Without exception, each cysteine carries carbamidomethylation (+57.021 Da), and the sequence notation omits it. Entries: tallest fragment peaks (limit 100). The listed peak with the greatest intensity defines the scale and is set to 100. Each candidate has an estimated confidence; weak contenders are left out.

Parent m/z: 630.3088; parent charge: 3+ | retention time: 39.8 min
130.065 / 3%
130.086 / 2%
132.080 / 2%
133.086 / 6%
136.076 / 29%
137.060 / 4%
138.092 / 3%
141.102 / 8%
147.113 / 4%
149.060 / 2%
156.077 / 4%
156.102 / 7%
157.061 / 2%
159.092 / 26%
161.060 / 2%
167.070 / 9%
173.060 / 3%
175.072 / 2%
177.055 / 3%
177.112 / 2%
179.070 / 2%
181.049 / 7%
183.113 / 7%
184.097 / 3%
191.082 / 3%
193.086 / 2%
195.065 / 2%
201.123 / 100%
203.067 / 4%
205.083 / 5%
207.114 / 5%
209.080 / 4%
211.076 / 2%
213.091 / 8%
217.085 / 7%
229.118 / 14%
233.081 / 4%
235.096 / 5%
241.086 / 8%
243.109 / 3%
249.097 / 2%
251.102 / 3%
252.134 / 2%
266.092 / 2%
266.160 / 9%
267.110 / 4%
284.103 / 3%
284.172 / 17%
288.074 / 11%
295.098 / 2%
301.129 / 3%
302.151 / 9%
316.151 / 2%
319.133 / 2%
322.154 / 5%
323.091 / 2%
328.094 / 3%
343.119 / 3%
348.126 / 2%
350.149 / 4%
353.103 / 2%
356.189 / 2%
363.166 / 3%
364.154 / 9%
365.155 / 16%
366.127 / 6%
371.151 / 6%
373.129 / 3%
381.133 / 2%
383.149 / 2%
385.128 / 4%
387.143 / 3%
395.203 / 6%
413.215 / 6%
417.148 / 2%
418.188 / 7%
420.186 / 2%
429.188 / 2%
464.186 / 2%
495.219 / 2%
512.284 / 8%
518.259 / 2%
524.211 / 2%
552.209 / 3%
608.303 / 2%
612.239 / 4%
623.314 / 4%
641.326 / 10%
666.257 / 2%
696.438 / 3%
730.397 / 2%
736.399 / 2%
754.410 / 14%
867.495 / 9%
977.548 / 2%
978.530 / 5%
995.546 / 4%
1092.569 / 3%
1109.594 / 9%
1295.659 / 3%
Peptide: DLSDYWNQLLEVEHK
Assignment confidence: 0.99
Other candidates: n/a
Modifications: none | Chemical formula: C85H125N21O28 | Explained intensity: 56% | Cleavages seen: 11 of 14 | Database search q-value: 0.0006 | Protein match: Phosphoethanolamine N-methyltransferase (PMT, Q8IDQ9) | Location: 205-219
Matched peaks:
y1-NH3: 130.086
Imm-Y: 136.076
y1: 147.113
Imm-W: 159.092
int(SD-CO): 175.072
a2: 201.123
int(SD): 203.067
y3++: 207.114
b2: 229.118
int(NQ): 243.109
int(EH-H2O): 249.097
y2-H2O: 266.160
int(EH): 267.110
y2: 284.172
int(WN): 301.129
b3: 316.151
int(YW-CO): 322.154
int(YW): 350.149
int(SDY): 366.127
y3-H2O: 395.203
y3: 413.215
int(WNQ): 429.188
int(EVEH): 495.219
y4: 512.284
int(SDYW): 552.209
y5-H2O: 623.314
y5: 641.326
y6-H2O: 736.399
y6: 754.410
y7: 867.495
y8-H2O: 977.548
y8-NH3: 978.530
y8: 995.546
y9-NH3: 1092.569
y9: 1109.594

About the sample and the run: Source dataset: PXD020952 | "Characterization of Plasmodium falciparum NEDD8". Sample species: Plasmodium falciparum D10. Conditions of this sample: strain: D10; material: asexual erythrocytic stage parasites (saponin-isolated); genotype: expressing HA-tagged PfNEDD8; treatment: anti-HA immunoprecipitation; medium: RPMI1640-albumax in human erythrocytes; time: asynchronous culture; extract: anti-HA immunoprecipitate, in-gel trypsin digest. The protein sample was treated with trypsin for digestion. These are HCD spectra acquired on Q Exactive HF.